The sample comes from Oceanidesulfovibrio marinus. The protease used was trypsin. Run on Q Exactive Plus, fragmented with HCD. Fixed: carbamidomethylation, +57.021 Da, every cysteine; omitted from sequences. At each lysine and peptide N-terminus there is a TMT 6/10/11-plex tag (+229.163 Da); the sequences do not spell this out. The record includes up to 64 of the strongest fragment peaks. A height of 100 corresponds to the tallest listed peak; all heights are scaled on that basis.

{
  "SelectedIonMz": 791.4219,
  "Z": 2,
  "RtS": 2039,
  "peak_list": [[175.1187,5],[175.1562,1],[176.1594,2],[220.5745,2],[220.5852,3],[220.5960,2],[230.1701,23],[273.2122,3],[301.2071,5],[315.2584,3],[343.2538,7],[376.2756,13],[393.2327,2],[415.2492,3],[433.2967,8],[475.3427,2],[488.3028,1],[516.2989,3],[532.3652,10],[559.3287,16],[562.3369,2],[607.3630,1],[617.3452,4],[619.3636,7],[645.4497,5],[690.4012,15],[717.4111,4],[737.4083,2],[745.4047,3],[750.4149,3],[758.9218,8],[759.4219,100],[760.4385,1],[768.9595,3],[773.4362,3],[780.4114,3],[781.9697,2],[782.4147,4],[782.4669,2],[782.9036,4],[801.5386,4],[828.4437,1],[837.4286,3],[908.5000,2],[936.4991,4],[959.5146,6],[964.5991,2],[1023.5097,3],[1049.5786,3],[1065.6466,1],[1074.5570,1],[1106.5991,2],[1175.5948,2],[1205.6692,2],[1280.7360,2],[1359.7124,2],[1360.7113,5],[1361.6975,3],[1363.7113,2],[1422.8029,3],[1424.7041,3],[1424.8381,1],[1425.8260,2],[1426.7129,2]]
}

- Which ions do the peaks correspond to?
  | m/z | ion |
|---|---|
| 759.4219 | p-CH4SO++ |
| 230.1701 | tag ion |
| 559.3287 | b3 |
| 690.4012 | y5 |
| 376.2756 | y1 |
| 433.2967 | y2 |
| 343.2538 | b1 |
| 619.3636 | y4 |
| 959.5146 | y7-CH4SO |
| 782.9036 | p-NH3++ |
| 717.4111 | a4 |
| 782.4147 | p-H2O++ |
| 315.2584 | a1 |
| 837.4286 | y6 |
| 745.4047 | b4 |
| 1023.5097 | y7 |
| 773.4362 | y6-CH4SO |
| 562.3369 | y3 |
| 1175.5948 | y9-CH4SO |
| 828.4437 | b5-CH4SO |

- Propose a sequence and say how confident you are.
  LTDWM(ox)AGEGK
Reliability: 0.99

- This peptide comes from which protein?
  Carbohydrate ABC transporter substrate-binding protein (DQK91_16830, A0A6P1ZCR0), residues 148 to 157; it is shared, with other genes numbering 1.

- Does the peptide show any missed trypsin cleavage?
  The peptide contains none.